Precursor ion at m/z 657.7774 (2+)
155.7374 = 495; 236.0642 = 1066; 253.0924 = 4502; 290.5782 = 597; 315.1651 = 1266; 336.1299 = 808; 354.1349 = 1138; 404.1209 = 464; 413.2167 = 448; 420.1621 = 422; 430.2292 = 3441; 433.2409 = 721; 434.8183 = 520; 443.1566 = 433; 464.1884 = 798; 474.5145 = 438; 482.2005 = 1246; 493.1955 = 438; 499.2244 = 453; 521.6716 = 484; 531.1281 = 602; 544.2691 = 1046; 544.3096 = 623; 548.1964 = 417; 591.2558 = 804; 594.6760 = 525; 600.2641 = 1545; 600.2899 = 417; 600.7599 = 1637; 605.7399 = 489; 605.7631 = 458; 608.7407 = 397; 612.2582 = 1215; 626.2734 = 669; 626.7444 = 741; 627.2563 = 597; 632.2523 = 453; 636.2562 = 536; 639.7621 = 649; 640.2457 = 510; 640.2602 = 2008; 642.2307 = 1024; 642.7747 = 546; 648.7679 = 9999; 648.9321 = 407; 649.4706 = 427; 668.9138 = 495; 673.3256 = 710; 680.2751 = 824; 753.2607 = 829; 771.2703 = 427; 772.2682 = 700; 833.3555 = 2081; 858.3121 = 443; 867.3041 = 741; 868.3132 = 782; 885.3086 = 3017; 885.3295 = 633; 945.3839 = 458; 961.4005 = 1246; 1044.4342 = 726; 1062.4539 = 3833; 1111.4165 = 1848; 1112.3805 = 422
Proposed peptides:
1. DHTQC[Carbamidomethyl]ENPE[Carbamidomethyl]K (favoured)
2. DHTQC[Carbamidomethyl]ENPEK[Carbamidomethyl] (outside chance)
Neutral mass: 1313.540 Da
Labelled peaks, assuming the first: 253.0924 (b2) | 315.1651 (y2-H2O) | 336.1299 (b3-H2O) | 354.1349 (b3) | 404.1209 (internal C[Carbamidomethyl]EN) | 430.2292 (y3) | 443.1566 (b7 2+) | 464.1884 (b4-H2O) | 482.2005 (b4) | 544.2691 (y4) | 591.2558 (y9-H2O 2+) | 600.2641 (y9 2+) | 642.2307 (b5) | 648.7679 (precursor-H2O 2+) | 673.3256 (y5) | 753.2607 (b6-H2O) | 771.2703 (b6) | 833.3555 (y6) | 867.3041 (b7-H2O) | 868.3132 (b7-H2O 13C) | 885.3086 (b7) | 961.4005 (y7) | 1044.4342 (y8-H2O) | 1062.4539 (y8)

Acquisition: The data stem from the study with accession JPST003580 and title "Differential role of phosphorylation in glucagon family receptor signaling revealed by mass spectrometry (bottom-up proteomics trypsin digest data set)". Species sampled: Homo sapiens. Experimental condition: strain: FreeStyle 293-F; material: cells; treatment: GIP (1-42); dose: 1 µM; time: 10 min. The peptides come from proteins digested with trypsin.